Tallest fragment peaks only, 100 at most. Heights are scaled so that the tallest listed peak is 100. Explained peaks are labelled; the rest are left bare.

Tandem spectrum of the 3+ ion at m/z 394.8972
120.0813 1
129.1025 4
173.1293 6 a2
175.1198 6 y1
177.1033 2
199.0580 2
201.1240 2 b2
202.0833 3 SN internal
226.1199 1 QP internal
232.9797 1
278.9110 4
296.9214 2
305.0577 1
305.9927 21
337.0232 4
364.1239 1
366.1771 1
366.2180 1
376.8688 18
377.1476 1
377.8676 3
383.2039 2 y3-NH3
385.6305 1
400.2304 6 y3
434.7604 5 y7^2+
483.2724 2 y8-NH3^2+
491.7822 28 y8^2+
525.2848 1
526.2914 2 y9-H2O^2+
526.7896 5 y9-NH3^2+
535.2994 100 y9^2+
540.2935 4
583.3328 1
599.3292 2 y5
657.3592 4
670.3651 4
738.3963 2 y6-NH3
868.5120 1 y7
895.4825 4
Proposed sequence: ISNIRAQPQR
Probability: 99%
Modifications: none
Theoretical neutral mass: 1181.6629 Da
Protein match: Epidermal growth factor receptor kinase substrate 8-like protein 2 (EPS8L2, Q9H6S3)
Taxon: Homo sapiens
Measured neutral mass: 1181.670 Da
Residues the ladder does not order: I4-R5, A6-Q7, P8-Q9

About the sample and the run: The sample analysed here came from Homo sapiens. Digest: trypsin. Which fragmentation method? HCD.